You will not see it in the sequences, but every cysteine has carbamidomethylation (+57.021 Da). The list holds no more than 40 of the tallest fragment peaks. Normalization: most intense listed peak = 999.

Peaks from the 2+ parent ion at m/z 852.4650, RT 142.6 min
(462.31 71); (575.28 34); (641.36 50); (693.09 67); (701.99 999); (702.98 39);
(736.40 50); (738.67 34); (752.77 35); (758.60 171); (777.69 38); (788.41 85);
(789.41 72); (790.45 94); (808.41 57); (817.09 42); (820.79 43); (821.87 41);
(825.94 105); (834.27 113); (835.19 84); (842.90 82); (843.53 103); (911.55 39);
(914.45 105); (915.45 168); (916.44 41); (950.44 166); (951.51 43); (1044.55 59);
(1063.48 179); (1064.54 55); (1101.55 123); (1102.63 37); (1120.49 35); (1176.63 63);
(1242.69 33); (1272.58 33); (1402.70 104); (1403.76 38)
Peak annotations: y4+ (462.31); y5+ +L (575.28); y7+ +NT (790.45); y8+ +C (950.44); y9+ +L (1063.48); y10+ +I (1176.63); y12+ +PE (1402.70); y12++ (701.99); y13++ +L (758.60); b6+ (641.36); b8+ +LC (914.45); b11+ +NTL (1242.69); b7-H2O+ (736.40); a10+ (1101.55); parent-H2O++ (843.53); y8+ iso1 (951.51); y9+ iso1 (1064.54); y12+ iso1 (1403.76)
Best match: STLPEILCNTLTLTK
Match confidence: confident
Alternative assignments: none
Elemental formula: C74H130N18O25S; Calculated monoisotopic mass: 1702.9175 Da; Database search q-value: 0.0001

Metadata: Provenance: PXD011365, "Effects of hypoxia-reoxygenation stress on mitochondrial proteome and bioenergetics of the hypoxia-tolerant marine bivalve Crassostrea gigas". Sample origin: Magallana gigas. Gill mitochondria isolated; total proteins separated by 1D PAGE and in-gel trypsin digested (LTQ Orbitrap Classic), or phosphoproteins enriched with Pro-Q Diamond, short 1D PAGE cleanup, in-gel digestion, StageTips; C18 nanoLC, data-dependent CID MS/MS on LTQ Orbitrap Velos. Sample details: material: gill mitochondria; extract: phosphoprotein-enriched mitochondrial proteins. Enzyme used for proteolysis: trypsin. The fragments were produced by CID. Fragments were measured at unit resolution, so match them within 0.5 m/z.